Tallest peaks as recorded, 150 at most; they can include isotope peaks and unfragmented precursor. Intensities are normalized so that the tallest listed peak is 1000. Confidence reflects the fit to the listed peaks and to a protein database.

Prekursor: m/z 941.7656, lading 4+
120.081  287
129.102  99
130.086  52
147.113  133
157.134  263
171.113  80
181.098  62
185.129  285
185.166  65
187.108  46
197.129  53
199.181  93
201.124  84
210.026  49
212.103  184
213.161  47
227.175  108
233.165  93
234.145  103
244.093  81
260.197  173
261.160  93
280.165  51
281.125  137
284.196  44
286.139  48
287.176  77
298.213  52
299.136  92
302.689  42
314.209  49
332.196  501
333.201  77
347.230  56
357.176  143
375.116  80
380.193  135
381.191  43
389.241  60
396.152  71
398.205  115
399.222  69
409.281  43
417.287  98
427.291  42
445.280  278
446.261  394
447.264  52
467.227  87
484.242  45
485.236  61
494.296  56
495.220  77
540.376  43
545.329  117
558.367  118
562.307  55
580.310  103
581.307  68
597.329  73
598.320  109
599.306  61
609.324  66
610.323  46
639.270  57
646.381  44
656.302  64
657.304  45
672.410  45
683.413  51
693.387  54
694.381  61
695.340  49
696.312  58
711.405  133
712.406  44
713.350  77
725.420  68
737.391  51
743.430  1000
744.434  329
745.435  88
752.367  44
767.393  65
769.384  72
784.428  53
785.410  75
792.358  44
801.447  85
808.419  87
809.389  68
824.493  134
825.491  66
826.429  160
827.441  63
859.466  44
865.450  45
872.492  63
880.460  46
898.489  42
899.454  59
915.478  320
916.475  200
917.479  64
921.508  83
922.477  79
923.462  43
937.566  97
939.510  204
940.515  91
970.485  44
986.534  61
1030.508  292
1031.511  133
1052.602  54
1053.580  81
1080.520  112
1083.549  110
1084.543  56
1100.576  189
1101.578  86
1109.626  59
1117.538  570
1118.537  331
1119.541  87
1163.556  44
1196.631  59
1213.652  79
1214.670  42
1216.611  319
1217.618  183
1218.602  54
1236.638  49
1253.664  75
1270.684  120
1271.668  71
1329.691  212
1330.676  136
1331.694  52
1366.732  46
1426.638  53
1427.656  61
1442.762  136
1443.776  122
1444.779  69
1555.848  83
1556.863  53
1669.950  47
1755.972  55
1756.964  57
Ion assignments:
mz,ion
120.08,imm F
129.10,y1-H2O
130.09,y1-NH3
147.11,y1
157.13,a2
171.11,internal-LG
185.13,b2
185.17,internal-LV-CO
187.11,internal-SV
199.18,internal-IL-CO
201.12,internal-SL
212.10,internal-PN
213.16,internal-LV
227.18,internal-IL
233.17,internal-IF-CO
244.09,internal-NE
260.20,y2
261.16,internal-IF
281.13,internal-PNS-H2O
284.20,internal-LGL
286.14,internal-VGE
299.14,internal-PNS
314.21,internal-SLI
332.20,b3
333.20,b3 iso1
357.18,internal-LNE
375.12,internal-SDGD
389.24,y3
398.21,internal-PNSV
399.22,internal-GLLD
417.29,a4
427.29,internal-SLII
445.28,b4
446.26,y4
447.26,y4 iso1
484.24,internal-PTVGE
485.24,internal-PNSVS
545.33,y5
558.37,b5
597.33,internal-PTVGEL
598.32,internal-PNSVSL
646.38,y6
672.41,b6
725.42,y7-H2O
743.43,y7
744.43,y7 iso1
745.44,y7 iso2
784.43,b7-NH3
801.45,b7
872.49,b8
915.48,y9
916.48,y9 iso1
917.48,y9 iso2
986.53,b9
1030.51,y10
1031.51,y10 iso1
1083.55,b10-NH3
1084.54,b10-NH3 iso1
1100.58,b10
1101.58,b10 iso1
1117.54,y11
1118.54,y11 iso1
1119.54,y11 iso2
1196.63,b11-NH3
1213.65,b11
1216.61,y12
1217.62,y12 iso1
1253.66,b12-NH3
1270.68,b12
1329.69,y13
1366.73,b13-NH3
1442.76,y14
1443.78,y14 iso1
1444.78,y14 iso2
1555.85,y15
1556.86,y15 iso1
1755.97,y17
1756.96,y17 iso1
Best hit: AIFILNEANNLGLLDPNSVSLIILVSDGDPTVGELK, 99%
Modifications: none
Elemental formula: C169H279N41O55
Error: +1.0 ppm
Bonds covered: 26 of 35
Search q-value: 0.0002
Source protein: Inter-alpha-trypsin inhibitor heavy chain H2 (ITIH2, P19823)
Residues: 395-430
Precursor neutral mass: 3763.033 Da
Order taken from the database: A1-I2, L13-V19, S20-L21, G28-D29

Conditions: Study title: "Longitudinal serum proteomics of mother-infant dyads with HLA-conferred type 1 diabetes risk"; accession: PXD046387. The material is from Homo sapiens. Recorded for this sample: material: serum; clinical group: HLA-conferred type 1 diabetes risk; time: time of delivery. The protease used was trypsin. Fragmentation: HCD; instrument: Q Exactive HF.